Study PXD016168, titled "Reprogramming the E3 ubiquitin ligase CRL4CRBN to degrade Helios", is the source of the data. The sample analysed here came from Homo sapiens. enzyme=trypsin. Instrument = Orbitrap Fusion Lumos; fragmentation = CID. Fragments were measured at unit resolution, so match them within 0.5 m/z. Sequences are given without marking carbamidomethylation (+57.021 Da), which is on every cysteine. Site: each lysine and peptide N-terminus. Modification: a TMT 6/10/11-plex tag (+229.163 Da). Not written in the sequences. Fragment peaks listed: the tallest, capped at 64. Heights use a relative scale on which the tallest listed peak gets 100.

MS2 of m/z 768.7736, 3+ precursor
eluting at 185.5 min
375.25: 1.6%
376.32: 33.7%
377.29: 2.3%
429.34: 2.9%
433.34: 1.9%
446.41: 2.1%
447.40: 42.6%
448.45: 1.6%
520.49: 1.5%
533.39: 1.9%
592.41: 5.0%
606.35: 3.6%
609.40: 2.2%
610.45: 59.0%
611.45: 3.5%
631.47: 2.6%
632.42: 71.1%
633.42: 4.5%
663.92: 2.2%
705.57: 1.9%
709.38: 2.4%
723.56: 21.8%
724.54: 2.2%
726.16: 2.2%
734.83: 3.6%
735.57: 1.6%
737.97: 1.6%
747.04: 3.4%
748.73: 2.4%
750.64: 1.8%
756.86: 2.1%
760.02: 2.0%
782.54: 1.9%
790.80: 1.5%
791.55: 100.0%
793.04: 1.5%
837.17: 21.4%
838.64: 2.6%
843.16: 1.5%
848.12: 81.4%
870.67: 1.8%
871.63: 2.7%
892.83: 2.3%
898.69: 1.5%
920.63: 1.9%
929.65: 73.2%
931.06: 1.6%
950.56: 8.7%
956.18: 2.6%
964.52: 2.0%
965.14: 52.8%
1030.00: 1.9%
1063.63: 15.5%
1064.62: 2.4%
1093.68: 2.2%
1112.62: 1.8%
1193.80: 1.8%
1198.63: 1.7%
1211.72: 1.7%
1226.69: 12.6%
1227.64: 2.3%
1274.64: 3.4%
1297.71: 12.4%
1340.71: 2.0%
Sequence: M[+15.9949]GVVPPGTQVEQLLYAK
Confidence: 99%
Next best: nothing close
Modifications: oxidation on M1
Molecular formula: C99[13C]8H176N22[15N]2O29S
Precursor mass error: +1.1 ppm
Explained intensity: 75%
Bond coverage: 10 of 16
Source protein: Sideroflexin-2 (SFXN2, Q96NB2)
Species: Homo sapiens
Measured neutral mass: 2303.299 Da
Peak assignments:
375.25: 1.6% "unknown"
376.32: 33.7% "y1"
377.29: 2.3% "b1"
429.34: 2.9% "y2-H2O"
433.34: 1.9% "unknown"
446.41: 2.1% "unknown"
447.40: 42.6% "y2"
448.45: 1.6% "y2 M+1"
520.49: 1.5% "unknown"
533.39: 1.9% "b3"
592.41: 5.0% "y3-H2O"
606.35: 3.6% "b10++"
609.40: 2.2% "unknown"
610.45: 59.0% "y3"
611.45: 3.5% "y3 M+1"
631.47: 2.6% "unknown"
632.42: 71.1% "b4"
633.42: 4.5% "b4 M+1"
663.92: 2.2% "unknown"
705.57: 1.9% "unknown"
709.38: 2.4% "unknown"
723.56: 21.8% "y4"
724.54: 2.2% "y4 M+1"
726.16: 2.2% "unknown"
734.83: 3.6% "unknown"
735.57: 1.6% "unknown"
737.97: 1.6% "unknown"
747.04: 3.4% "unknown"
748.73: 2.4% "unknown"
750.64: 1.8% "unknown"
756.86: 2.1% "unknown"
760.02: 2.0% "unknown"
782.54: 1.9% "unknown"
790.80: 1.5% "unknown"
791.55: 100.0% "b13++"
793.04: 1.5% "unknown"
837.17: 21.4% "y13++"
838.64: 2.6% "unknown"
843.16: 1.5% "unknown"
848.12: 81.4% "b14++"
870.67: 1.8% "unknown"
871.63: 2.7% "unknown"
892.83: 2.3% "unknown"
898.69: 1.5% "unknown"
920.63: 1.9% "unknown"
929.65: 73.2% "b15++"
931.06: 1.6% "unknown"
950.56: 8.7% "unknown"
956.18: 2.6% "unknown"
964.52: 2.0% "unknown"
965.14: 52.8% "unknown"
1030.00: 1.9% "unknown"
1063.63: 15.5% "unknown"
1064.62: 2.4% "unknown"
1093.68: 2.2% "y7"
1112.62: 1.8% "b9"
1193.80: 1.8% "unknown"
1198.63: 1.7% "unknown"
1211.72: 1.7% "b10"
1226.69: 12.6% "unknown"
1227.64: 2.3% "unknown"
1274.64: 3.4% "unknown"
1297.71: 12.4% "unknown"
1340.71: 2.0% "b11"